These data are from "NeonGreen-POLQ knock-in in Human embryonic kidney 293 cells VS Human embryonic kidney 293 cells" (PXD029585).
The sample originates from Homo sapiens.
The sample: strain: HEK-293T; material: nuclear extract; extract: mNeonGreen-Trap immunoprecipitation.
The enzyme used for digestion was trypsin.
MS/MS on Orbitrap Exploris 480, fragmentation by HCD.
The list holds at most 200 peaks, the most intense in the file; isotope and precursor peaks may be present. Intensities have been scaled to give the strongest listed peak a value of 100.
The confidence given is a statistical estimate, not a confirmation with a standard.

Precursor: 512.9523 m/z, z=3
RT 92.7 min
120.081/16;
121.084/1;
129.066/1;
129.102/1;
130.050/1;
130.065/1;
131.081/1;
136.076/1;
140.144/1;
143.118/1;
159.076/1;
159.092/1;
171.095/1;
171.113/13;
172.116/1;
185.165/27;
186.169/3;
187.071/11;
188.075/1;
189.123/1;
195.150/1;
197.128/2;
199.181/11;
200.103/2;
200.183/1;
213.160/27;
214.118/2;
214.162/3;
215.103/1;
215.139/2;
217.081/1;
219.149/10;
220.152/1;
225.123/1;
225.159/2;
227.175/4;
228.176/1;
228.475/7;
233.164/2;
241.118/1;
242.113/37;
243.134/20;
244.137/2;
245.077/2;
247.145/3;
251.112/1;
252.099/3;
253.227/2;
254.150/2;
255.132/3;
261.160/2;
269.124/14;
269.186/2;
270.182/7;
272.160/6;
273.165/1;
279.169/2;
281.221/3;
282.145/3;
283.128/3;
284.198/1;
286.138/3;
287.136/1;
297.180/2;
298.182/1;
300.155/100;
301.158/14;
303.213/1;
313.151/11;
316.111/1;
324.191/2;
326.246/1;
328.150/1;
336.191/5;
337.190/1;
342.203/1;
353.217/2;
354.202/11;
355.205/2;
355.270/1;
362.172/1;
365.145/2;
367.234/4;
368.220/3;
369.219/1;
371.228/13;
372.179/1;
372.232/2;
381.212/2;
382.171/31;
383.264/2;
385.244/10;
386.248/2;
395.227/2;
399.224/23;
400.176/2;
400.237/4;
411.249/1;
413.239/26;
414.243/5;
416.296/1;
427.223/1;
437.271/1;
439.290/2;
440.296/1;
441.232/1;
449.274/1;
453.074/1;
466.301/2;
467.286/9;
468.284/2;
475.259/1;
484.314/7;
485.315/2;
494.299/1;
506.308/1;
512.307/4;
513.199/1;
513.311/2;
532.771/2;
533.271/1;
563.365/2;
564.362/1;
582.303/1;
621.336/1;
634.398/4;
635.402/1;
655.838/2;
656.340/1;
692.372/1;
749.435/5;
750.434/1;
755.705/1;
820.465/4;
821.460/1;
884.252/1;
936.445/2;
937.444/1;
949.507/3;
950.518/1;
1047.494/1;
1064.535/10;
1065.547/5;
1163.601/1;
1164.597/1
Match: LLFVDEADAFLRK, probability 0.90
Modified residues: none | Formula: C72H113N17O20 | Theoretical neutral mass: 1535.8348 Da | Precursor error: +0.2 ppm | Explained intensity: 13% | Termini: one end was not made by the enzyme
Fragment assignments:
| m/z | ion |
|---|---|
| 303.213 | y2 +RK |
| 416.296 | y3 +L |
| 563.365 | y4 +F |
| 634.398 | y5 +A |
| 749.435 | y6 +D |
| 820.465 | y7 +A |
| 949.507 | y8 +E |
| 475.259 | y8++ |
| 1064.535 | y9 +D |
| 532.771 | y9++ |
| 1163.601 | y10 +V |
| 582.303 | y10++ |
| 655.838 | y11++ +F |
| 227.175 | b2 +LL |
| 129.102 | y1-H2O |
| 199.181 | a2 |
| 120.081 | imm(F) |
| 121.084 | imm(F) iso1 |
| 200.183 | a2 iso1 |
| 228.176 | b2 iso1 |
| 533.271 | y9++ iso1 |
| 635.402 | y5 iso1 |
| 656.340 | y11++ iso1 |
| 750.434 | y6 iso1 |
| 950.518 | y8 iso1 |
| 1065.547 | y9 iso1 |
| 1164.597 | y10 iso1 |